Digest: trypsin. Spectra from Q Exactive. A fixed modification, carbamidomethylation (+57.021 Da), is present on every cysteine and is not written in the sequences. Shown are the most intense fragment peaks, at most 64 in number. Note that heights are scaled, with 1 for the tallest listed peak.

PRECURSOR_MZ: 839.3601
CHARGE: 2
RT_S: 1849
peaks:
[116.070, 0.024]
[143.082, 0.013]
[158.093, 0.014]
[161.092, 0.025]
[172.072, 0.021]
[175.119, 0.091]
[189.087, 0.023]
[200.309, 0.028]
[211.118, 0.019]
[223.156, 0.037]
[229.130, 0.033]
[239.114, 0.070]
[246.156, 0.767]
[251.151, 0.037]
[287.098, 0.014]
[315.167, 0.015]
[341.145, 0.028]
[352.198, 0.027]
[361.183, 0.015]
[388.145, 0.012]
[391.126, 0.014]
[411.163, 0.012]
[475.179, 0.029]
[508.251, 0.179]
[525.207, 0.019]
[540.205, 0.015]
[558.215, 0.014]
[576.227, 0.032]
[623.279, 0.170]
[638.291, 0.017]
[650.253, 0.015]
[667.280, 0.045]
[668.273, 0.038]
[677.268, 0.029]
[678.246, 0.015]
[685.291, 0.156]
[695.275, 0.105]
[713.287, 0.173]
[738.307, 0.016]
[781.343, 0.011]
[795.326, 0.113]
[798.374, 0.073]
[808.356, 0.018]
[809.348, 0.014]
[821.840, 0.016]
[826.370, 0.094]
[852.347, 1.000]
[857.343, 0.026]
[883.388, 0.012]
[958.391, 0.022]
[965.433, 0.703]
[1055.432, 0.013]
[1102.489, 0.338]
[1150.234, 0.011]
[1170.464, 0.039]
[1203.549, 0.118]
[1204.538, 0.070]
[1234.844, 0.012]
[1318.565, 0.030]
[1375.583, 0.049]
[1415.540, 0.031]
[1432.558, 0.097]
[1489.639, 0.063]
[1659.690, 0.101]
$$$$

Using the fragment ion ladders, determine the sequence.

Charge 2+ and m/z 839.3601 put the neutral mass of the precursor at 1676.706 Da.

y fragments, read from the C-terminus, starting with one water and one proton (19.018):
y1 175.119: +156.101 = R
y2 246.156: +71.037 = A
y3 361.183: +115.027 = D
y4 508.251: +147.068 = F
y5 623.279: +115.028 = D
y6 738.307: +115.028 = D
y7 795.326: +57.019 = G
y8 852.347: +57.021 = G
y9 965.433: +113.086 = L/I
y10 1102.489: +137.056 = H
y11 1203.549: +101.060 = T
y12 1318.565: +115.016 = D
y13 1375.583: +57.018 = G
y14 1489.639: +114.056 = N
Beyond the last y ion, up to the whole peptide (MH+): 188.07 = possibly G + M, or S + T

The b series goes from the N-terminus, and its starting value is a proton (1.007):
b2 189.087: +188.080 = possibly G + M, or S + T
b ion 475.179: +286.092 = an open gap
b ion 576.227: +101.048 = T
b ion 713.287: +137.060 = H
b ion 826.370: +113.083 = L/I
b ion 883.388: +57.018 = G
b ion 1055.432: +172.044 = possibly D + G
b ion 1170.464: +115.032 = D
b ion 1432.558: +262.094 = possibly D + F, or M + M
What remains between the final b ion and the whole peptide (MH+, less water)? 227.14 = possibly A + R, or K + V, or L/I + N, or Q + V

The steps fix [188.080 Da]NGDTHLGGDDFDAR, where a mass stands for residues that they leave open. Leu and Ile weigh the same, so both are written L.

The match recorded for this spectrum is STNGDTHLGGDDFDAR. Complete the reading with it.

188.080: ST, 188.080 by calculation
The peptide's calculated mass is 1676.703 Da.

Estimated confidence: 99%
Peak identities: y1 at 175.119 | y2 at 246.156 | y3 at 361.183 | y4 at 508.251 | y5 at 623.279 | y6 at 738.307 | y7 at 795.326 | y8 at 852.347 | y9 at 965.433 | y10 at 1102.489 | y11 at 1203.549 | y12 at 1318.565 | y13 at 1375.583 | y14 at 1489.639 | b2 at 189.087 | b5 at 475.179 | b6 at 576.227 | b7 at 713.287 | b8 at 826.370 | b9 at 883.388 | b11 at 1055.432 | b12 at 1170.464 | b14 at 1432.558 | y1-NH3 at 158.093 | y2-NH3 at 229.130 | b6-H2O at 558.215 | b7-H2O at 695.275 | b8-H2O at 808.356 | b8-NH3 at 809.348 | b14-NH3 at 1415.540 | a2 at 161.092 | a7 at 685.291 | a8 at 798.374 | internal-NG at 172.072 | internal-TH-CO at 211.118 | internal-HL-CO at 223.156 | internal-TH at 239.114 | internal-HL at 251.151 | internal-NGD at 287.098 | internal-THL at 352.198 | internal-TNGD at 388.145 | internal-GDTH at 411.163